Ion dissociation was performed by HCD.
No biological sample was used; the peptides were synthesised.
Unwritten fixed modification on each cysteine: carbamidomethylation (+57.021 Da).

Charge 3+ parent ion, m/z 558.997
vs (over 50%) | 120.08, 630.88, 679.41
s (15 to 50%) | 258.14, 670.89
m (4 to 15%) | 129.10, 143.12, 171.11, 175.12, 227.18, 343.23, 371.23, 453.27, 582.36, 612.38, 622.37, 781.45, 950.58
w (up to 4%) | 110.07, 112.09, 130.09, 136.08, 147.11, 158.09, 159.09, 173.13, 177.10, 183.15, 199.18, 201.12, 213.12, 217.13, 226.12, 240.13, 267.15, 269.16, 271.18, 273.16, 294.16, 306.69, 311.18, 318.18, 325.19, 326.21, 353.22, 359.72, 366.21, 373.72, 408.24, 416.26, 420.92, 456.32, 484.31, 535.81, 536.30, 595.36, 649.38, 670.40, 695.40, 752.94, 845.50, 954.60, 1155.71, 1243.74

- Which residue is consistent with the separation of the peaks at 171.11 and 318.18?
  The gap equals 147.07 and corresponds to phenylalanine (F), which has a residue mass of 147.07.

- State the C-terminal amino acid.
  Arginine (R)

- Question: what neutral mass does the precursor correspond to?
  It comes to 1673.969 Da, via (m/z − 1.00728) × 3.

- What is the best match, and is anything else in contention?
  LGFPPGRPQLPVQLR
Conf.: 0.99
Alternatives: none close

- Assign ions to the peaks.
  y1 (175.12); y3 (416.26); y5 (612.38); y5(2+) (306.69); y8 (950.58); y10(2+) (582.36); y11(2+) (630.88); y12(2+) (679.41); y12(3+) (453.27); y13(2+) (752.94); y14(2+) (781.45); b2 (171.11); b3 (318.18); y1-NH3 (158.09); y2-NH3 (271.18); y5-NH3 (595.36); y11-NH3(2+) (622.37); y12-NH3(2+) (670.89); a2 (143.12); int(PQ) (226.12); int(PGR) (311.18); int(PVQ) (325.19); int(PPGR) (408.24); immonium R-NH3 (112.09); immonium F (120.08)